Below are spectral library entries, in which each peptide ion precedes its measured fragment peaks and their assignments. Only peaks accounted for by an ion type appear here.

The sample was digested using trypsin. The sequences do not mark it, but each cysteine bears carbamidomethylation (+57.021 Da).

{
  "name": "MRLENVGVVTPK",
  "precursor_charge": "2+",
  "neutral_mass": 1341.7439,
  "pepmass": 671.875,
  "peak_list": [[147.114, 177, "y1"], [226.154, 202, "y2-H2O"], [244.166, 693, "y2"], [271.125, 434, "b2-NH3"], [288.149, 154, "b2"], [530.280, 380, "b4"], [627.290, 227, "b5-NH3"], [644.323, 252, "b5"], [743.394, 151, "b6"], [800.398, 1000, "b7"], [882.456, 165, "b8-NH3"], [1082.572, 151, "b10-NH3"]]
}
ID confidence: secure

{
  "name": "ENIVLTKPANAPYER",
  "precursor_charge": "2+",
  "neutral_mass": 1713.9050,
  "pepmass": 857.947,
  "peak_list": [[86.100, 229, "immonium L/I"], [226.085, 618, "b2-H2O"], [244.094, 931, "b2"], [293.118, 173, "internal YE"], [329.184, 153, "a3"], [339.174, 154, "b3-H2O"], [357.180, 702, "b3"], [450.194, 153, "y3-NH3"], [523.281, 153, "y9^2"], [547.246, 308, "y4-NH3"], [564.291, 305, "y4"], [820.402, 307, "y7"], [917.461, 1000, "y8"], [1146.588, 631, "y10"], [1259.672, 479, "y11"]]
}
ID confidence: secure